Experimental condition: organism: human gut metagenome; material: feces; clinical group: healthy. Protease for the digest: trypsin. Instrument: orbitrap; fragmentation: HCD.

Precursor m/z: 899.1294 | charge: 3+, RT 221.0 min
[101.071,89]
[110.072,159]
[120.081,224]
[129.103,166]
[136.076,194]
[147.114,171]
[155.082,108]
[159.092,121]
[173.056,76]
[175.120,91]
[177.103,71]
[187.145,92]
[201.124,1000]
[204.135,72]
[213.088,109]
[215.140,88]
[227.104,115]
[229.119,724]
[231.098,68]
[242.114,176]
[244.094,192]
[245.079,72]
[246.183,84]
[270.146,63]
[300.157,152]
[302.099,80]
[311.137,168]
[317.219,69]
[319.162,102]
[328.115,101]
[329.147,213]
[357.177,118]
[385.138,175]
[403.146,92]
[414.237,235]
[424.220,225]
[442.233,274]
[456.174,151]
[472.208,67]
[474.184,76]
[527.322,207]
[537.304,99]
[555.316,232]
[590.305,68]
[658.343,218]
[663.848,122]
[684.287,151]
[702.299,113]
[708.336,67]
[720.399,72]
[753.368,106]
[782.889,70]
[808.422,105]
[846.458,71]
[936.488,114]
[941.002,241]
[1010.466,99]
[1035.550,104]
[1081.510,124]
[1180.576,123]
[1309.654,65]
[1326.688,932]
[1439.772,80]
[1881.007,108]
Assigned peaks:
y1 147.114
y2 246.183
y3 317.219
y7 808.422
y8 936.488
y9 1035.550
y12 1326.688
y12^2+ 663.848
y13 1439.772
y13^2+ 720.399
y18 1881.007
y18^2+ 941.002
b2 229.119
b3 300.157
b4 357.177
b5 472.208
b7 702.299
y1-H2O 129.103
y12-NH3 1309.654
b7-H2O 684.287
a2 201.124
int PG 155.082
int GD 173.056
int TI-CO 187.145
int ET-H2O 213.088
int TI 215.140
int ET 231.098
int PGS 242.114
int AGD 244.094
int DE 245.079
int GDE 302.099
int QEA-H2O 311.137
int QEA 329.147
int GDET 403.146
int PGSSL 442.233
int PGSSLL 555.316
int PGHVQA 590.305
immonium Q 101.071
immonium H 110.072
immonium Y 136.076
ID: DLAGDETIPGSSLLPGHVQAYQEAVK
ID confidence: high
Modified residues: none | Elemental formula: C118H187N31O41 | Calculated monoisotopic mass: 2694.3501 Da | Precursor error: +6.0 ppm | Share of listed intensity explained: 71% | Bond coverage: 14 of 25 | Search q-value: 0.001 | Termini: one end was not made by the enzyme